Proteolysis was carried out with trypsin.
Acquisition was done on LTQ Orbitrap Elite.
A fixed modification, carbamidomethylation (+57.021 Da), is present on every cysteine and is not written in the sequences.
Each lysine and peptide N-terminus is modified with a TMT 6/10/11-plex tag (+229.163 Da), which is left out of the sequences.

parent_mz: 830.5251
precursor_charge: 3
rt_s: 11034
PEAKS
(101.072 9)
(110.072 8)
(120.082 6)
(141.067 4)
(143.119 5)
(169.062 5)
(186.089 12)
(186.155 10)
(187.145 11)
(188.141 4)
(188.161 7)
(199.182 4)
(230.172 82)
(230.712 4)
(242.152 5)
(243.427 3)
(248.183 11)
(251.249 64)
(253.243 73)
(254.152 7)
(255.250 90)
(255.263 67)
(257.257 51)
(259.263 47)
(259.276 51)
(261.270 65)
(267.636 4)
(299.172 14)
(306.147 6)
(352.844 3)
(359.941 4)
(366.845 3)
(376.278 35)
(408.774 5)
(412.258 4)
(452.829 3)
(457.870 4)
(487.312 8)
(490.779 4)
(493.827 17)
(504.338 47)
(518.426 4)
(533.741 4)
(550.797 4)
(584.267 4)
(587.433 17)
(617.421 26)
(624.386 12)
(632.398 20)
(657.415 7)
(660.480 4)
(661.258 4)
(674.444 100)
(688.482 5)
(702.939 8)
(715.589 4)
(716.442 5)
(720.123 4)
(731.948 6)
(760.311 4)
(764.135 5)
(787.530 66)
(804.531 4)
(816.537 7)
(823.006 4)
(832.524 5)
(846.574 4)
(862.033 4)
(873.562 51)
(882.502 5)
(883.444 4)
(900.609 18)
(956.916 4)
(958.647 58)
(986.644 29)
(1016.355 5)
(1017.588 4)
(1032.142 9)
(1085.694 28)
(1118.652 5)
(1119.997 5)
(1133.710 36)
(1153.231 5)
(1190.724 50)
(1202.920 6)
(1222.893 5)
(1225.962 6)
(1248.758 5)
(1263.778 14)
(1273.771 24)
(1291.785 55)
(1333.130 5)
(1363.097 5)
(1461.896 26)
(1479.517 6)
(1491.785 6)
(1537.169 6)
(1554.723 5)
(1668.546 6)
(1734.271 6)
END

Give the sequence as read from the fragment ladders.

Precursor neutral mass is 2488.553 Da (m/z 830.5251, charge state 3+).

The y series is read from the C-terminus and starts from water plus a proton (19.018):
y1 376.278: +357.260 = K(+229.16)
y2 504.338: +128.060 = Q
y3 617.421: +113.083 = L/I
y4 674.444: +57.023 = G
y5 787.530: +113.086 = L/I
y6 900.609: +113.079 = L/I
y8 1085.694: +185.085 = a gap, perhaps A + N, or G + Q
Beyond the last y ion, up to the whole peptide (MH+): 1403.87 = an unresolved gap

b ladder as read from the N-terminus, with a proton (1.007) as the base:
b1 587.433: +586.426 = K(+229.16) with the terminal +229.16
b2 688.482: +101.049 = T
b3 816.537: +128.055 = Q
b4 873.562: +57.025 = G
b5 986.644: +113.082 = L/I
b6 1133.710: +147.066 = F
b7 1190.724: +57.014 = G
b8 1291.785: +101.061 = T
b10 1461.896: +170.111 = a gap, perhaps A + V, or G + L/I

Across the two ladders, b 1291.785 to the complement of y 1085.694: 113.09 = L/I
Across the two ladders, b 1461.896 to the complement of y 1085.694: 57.02 = G
Across the two ladders, b 1461.896 to the complement of y 900.609: 128.06 = Q

The matched peptide reads KTQGIFGTIGQLLGLQK and has a calculated mass of 2488.535 Da. Note that the steps do not separate L from I.

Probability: 99%
Interpreted peaks:
y1 +K: 376.28
y2 +Q: 504.34
y3 +L: 617.42
y4 +G: 674.44
y5 +L: 787.53
y6 +L: 900.61
y8 +GQ: 1085.69
b1 +K: 587.43
b2 +T: 688.48
b3 +Q: 816.54
b3²⁺: 408.77
b4 +G: 873.56
b5 +I: 986.64
b5²⁺: 493.83
b6 +F: 1133.71
b7 +G: 1190.72
b8 +T: 1291.79
b9²⁺ +I: 702.94
b10 +G: 1461.90
y2-NH3: 487.31
y4-NH3: 657.42
b8-H2O: 1273.77
a2: 660.48
a5: 958.65
internal QGI: 299.17
internal FGT: 306.15
internal IGQL: 412.26
imm Q: 101.07
imm F: 120.08
tag ion: 230.17